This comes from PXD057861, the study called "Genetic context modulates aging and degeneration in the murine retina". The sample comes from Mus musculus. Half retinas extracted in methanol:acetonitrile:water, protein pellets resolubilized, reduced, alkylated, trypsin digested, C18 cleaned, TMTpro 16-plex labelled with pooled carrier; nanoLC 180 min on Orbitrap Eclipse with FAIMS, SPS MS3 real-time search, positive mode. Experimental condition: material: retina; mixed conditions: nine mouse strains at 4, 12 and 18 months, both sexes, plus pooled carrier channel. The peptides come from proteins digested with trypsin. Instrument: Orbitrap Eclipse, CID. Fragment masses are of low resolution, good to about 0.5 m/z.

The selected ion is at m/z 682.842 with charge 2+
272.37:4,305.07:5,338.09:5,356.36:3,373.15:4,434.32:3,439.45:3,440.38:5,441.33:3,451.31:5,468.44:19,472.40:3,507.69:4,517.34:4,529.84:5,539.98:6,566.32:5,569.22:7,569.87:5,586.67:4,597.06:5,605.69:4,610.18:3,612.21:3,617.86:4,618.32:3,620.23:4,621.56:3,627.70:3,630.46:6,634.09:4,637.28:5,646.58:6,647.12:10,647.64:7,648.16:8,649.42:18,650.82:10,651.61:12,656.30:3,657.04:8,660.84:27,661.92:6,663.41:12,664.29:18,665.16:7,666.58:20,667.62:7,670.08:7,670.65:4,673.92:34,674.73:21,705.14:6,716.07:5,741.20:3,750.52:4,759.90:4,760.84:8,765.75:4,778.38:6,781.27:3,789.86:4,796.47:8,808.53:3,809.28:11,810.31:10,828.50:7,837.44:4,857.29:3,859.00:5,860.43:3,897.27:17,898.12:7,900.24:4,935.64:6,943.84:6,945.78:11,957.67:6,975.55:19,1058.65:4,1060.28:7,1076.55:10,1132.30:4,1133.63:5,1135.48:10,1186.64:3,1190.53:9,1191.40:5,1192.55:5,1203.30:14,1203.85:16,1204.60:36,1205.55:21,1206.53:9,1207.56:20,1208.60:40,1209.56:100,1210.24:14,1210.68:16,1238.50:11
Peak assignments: 796.47 is y(7) | 897.27 is y(8) | 468.44 is b(1) | 569.22 is b(2) | 828.50 is b(5) | 975.55 is b(6) | 1076.55 is b(7) | 1190.53 is b(8) | 663.41 is y(6)-H2O | 664.29 is y(6)-NH3 | 778.38 is y(7)-H2O | 666.58 is b(3)-H2O | 1058.65 is b(7)-H2O | 656.30 is a(3) | 673.92 is p-H2O^2+ | 665.16 is y(6)-NH3 isotope | 667.62 is b(3)-H2O isotope | 898.12 is y(8) isotope | 1191.40 is b(8) isotope
What it could be:
#1 [TMTpro]-YTDGSFTNR - very high, 99%
Theoretical neutral mass: 1363.6693 Da; Bonds covered: 6 of 8; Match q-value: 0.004; Organism: Mus musculus; Observed mass: 1363.669 Da; Cleavage: one end was not made by the enzyme; Stretches of unproven order: D3-S5